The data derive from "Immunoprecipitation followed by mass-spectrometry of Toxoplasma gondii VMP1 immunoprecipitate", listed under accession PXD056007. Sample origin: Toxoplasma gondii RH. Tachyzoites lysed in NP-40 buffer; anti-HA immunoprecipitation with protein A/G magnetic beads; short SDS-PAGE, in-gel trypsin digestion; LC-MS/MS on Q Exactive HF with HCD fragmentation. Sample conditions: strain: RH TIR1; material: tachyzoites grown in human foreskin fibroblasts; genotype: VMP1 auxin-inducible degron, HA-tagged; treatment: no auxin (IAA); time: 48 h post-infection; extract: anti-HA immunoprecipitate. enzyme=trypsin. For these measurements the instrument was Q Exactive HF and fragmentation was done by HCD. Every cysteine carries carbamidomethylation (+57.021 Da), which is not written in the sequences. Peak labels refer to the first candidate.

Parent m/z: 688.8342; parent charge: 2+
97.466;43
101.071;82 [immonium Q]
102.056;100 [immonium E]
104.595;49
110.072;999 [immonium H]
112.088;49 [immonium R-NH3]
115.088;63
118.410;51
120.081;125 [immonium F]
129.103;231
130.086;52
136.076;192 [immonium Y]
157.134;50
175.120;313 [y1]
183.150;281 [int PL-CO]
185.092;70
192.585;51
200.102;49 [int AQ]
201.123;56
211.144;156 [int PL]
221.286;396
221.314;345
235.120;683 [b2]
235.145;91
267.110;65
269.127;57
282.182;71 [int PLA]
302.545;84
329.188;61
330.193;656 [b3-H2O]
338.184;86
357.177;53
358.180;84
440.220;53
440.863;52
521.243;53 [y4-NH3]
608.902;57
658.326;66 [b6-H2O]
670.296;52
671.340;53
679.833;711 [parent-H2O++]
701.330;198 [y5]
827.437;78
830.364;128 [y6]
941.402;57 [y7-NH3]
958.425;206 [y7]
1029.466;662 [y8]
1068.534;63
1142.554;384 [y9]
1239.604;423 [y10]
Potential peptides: {"HPLAQEYFSER": 0.99}
Backbone bonds with an ion: 7 of 10; Measured neutral mass: 1375.654 Da; Order not shown by the fragments: Y7-E10